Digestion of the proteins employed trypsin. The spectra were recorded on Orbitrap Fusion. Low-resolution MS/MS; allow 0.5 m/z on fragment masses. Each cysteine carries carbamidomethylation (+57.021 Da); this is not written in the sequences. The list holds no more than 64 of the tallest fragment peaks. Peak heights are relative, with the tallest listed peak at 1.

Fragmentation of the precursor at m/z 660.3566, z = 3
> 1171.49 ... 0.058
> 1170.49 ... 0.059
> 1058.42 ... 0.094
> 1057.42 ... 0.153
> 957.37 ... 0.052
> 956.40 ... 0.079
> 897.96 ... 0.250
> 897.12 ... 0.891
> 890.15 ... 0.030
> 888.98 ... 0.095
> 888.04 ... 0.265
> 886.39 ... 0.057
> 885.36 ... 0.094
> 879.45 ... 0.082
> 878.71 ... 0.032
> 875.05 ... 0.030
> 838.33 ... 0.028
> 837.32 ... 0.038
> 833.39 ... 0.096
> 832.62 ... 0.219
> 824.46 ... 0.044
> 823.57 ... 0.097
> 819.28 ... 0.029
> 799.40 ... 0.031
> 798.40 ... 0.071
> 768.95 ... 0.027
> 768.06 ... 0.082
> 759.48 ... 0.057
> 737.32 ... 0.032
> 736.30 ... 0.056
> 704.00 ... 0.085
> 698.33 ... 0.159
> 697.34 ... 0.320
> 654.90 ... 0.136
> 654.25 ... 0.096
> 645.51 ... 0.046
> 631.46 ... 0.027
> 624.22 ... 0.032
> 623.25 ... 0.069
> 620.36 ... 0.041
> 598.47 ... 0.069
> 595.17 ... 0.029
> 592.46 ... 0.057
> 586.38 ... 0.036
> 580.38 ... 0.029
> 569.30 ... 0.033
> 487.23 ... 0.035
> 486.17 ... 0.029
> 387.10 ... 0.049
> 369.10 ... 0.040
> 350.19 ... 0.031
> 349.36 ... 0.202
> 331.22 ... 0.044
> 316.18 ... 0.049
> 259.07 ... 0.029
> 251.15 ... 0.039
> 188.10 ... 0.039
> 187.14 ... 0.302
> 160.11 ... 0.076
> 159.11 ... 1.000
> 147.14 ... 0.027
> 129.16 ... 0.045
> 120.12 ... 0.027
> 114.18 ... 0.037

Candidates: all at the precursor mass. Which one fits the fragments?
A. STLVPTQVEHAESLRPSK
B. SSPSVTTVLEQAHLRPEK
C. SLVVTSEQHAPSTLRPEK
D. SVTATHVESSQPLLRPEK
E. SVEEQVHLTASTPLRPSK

E
Matched b and y fragment ions: 4 for A, 3 for B, 4 for C, 3 for D and 18 for E.

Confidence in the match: high, 99%
Assignments: 147.14 -> y1, 159.11 -> a2, 187.14 -> b2, 316.18 -> b3, 331.22 -> y3, 349.36 -> y6^2+, 487.23 -> y4, 697.34 -> y6, 698.33 -> y6 iso1, 704.00 -> y13^2+, 768.06 -> y14^2+, 798.40 -> y7, 799.40 -> y7 iso1, 823.57 -> y15-H2O^2+, 832.62 -> y15^2+, 885.36 -> y8, 886.39 -> y8 iso1, 888.04 -> y16-H2O^2+, 897.12 -> y16^2+, 956.40 -> y9, 957.37 -> y9 iso1, 1057.42 -> y10, 1058.42 -> y10 iso1, 1170.49 -> y11